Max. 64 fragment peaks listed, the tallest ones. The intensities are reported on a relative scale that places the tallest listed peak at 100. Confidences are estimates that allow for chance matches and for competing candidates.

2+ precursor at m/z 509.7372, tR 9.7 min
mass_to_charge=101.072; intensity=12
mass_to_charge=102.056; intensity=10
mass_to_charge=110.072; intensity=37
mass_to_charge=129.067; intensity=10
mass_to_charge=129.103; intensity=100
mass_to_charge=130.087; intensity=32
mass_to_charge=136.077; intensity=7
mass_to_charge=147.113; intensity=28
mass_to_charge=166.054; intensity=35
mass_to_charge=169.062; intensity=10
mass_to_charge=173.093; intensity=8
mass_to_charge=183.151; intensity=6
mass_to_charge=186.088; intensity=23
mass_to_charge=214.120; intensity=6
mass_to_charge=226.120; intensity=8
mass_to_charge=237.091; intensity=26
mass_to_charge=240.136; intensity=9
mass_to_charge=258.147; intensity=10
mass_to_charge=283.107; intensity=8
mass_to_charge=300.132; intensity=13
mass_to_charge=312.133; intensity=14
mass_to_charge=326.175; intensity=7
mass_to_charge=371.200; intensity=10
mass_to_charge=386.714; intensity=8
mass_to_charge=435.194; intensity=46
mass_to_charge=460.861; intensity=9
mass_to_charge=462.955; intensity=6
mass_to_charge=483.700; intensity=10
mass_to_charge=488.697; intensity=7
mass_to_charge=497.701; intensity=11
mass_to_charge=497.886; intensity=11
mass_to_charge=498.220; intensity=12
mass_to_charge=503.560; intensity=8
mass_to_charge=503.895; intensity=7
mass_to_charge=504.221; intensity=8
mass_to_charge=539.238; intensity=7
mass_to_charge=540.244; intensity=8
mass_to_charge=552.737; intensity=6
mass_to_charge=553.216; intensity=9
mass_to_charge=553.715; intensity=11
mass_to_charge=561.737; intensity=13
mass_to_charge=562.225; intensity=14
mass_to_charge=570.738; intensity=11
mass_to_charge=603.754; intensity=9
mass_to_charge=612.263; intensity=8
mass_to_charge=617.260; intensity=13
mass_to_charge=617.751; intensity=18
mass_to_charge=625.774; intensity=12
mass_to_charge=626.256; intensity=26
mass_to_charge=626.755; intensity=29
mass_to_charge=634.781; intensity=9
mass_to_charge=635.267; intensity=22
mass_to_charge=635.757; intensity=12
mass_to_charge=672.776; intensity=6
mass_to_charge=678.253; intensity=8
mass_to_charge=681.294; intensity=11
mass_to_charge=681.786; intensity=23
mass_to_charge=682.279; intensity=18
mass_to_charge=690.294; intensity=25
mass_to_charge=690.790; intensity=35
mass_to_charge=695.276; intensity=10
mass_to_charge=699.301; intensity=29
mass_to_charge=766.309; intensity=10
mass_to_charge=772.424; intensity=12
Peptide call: GQNVANPTAM[Oxidation] (confidence 99%)
Elemental formula: C40H67N13O16S
Calculated mass: 1017.4549 Da
Precursor mass error: +4.8 ppm
Explained intensity: 19%
From protein: Isocitrate dehydrogenase [NAD] subunit 1, mitochondrial (IDH1, P28834)
Species: Saccharomyces cerevisiae
Cleavage: one end was not made by the enzyme
Explained peaks: 101.072 [imm. Q], 102.056 [y1-CH4SO], 166.054 [y1], 169.062 [b2-NH3], 173.093 [y2-CH4SO], 186.088 [b2], 237.091 [y2], 283.107 [b3-NH3], 300.132 [b3], 435.194 [y4]

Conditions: Source species: Saccharomyces cerevisiae. The sample: material: mitochondria; genotype: fmp40 deletion; method: Orbitrap Exploris 480, DDA positive mode. Protein digestion was performed with trypsin. Which fragmentation method? HCD.